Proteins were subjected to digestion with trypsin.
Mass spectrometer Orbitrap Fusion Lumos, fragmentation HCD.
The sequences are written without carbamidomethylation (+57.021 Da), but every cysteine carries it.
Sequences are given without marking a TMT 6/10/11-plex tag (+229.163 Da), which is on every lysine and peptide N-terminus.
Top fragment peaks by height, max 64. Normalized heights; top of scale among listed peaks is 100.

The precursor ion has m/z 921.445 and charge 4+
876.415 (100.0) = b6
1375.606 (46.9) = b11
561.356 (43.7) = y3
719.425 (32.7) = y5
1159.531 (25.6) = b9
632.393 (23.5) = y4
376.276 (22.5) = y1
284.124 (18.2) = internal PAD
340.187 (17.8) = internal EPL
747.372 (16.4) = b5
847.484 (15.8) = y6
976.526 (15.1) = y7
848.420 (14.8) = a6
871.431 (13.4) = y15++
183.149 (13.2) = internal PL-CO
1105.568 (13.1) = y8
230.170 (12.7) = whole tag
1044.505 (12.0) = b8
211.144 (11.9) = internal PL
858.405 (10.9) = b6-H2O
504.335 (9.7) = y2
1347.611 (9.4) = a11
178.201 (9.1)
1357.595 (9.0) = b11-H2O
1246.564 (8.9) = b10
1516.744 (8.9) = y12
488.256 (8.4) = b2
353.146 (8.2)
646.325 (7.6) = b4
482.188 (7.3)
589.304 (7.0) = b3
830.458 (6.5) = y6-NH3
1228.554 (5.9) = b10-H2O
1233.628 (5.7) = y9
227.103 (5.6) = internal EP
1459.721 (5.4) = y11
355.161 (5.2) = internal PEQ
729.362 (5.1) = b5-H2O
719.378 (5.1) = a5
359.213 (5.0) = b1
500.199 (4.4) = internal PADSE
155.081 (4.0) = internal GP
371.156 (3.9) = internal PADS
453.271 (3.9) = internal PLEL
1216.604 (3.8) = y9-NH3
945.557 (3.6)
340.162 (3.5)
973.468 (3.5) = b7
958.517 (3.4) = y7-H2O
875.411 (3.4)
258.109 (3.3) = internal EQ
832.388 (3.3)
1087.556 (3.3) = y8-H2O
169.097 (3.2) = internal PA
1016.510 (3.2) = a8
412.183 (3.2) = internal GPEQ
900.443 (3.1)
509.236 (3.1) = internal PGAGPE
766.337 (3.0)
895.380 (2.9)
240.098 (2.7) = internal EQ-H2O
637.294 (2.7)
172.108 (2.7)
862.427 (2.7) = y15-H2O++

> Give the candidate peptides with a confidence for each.
1. EETGTEPADSEPLELGGPGAGPEQEEQSAGQK 0.99

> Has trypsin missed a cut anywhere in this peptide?
None.